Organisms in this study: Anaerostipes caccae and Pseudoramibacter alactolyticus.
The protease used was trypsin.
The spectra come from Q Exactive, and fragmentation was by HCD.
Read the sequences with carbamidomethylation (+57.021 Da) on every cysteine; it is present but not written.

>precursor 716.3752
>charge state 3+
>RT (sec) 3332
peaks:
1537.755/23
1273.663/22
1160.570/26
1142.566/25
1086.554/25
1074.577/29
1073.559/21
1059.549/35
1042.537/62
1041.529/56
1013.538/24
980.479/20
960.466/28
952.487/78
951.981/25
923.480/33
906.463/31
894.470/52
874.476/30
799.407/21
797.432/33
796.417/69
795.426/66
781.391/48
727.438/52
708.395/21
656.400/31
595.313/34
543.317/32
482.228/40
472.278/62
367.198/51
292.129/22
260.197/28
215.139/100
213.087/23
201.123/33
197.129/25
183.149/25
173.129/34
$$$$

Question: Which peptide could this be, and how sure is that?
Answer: GNDQIRFELSIM(+15.99)ALAPDIK (0.90)

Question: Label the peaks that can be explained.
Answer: {"260.197": "y2", "472.278": "y4", "543.317": "y5", "656.400": "y6", "727.438": "y7", "874.476": "y8", "960.466": "b8", "1074.577": "y10", "1142.566": "b10-H2O", "1160.570": "b10", "1273.663": "b11"}

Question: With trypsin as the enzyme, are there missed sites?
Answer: Count: 1. Location: after R6.

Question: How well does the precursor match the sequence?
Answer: The calculated m/z comes out at 716.3770, for an error of -2.5 ppm.